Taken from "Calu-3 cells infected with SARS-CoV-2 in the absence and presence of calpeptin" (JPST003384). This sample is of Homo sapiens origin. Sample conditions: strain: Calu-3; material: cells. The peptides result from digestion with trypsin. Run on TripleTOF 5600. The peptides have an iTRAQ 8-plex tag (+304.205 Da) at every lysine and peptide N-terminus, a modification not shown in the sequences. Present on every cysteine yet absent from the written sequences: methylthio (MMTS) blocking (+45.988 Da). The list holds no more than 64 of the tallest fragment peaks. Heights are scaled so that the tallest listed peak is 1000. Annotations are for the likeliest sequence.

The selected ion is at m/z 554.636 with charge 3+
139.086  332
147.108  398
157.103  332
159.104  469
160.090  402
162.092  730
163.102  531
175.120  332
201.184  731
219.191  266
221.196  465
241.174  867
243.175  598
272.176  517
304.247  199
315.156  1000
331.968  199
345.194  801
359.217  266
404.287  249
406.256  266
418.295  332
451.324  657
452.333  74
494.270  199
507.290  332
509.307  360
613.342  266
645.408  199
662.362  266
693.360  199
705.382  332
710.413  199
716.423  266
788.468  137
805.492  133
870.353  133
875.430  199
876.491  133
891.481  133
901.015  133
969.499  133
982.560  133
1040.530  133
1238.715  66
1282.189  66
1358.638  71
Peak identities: 175.120 y1 +R, 272.176 y2 +P, 875.430 y8, 406.256 b1 +T, 716.423 b5
Match: TPAAAAAM[+15.9949]NLASPR (90%)
Molecular formula: C63[13C]7H120N21[15N]O22S
Calculated mass: 1660.8873 Da
Backbone bonds with an ion: 5 of 13
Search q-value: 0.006
Precursor neutral mass: 1660.886 Da
Order not shown by the fragments: P2-A5, A7-S12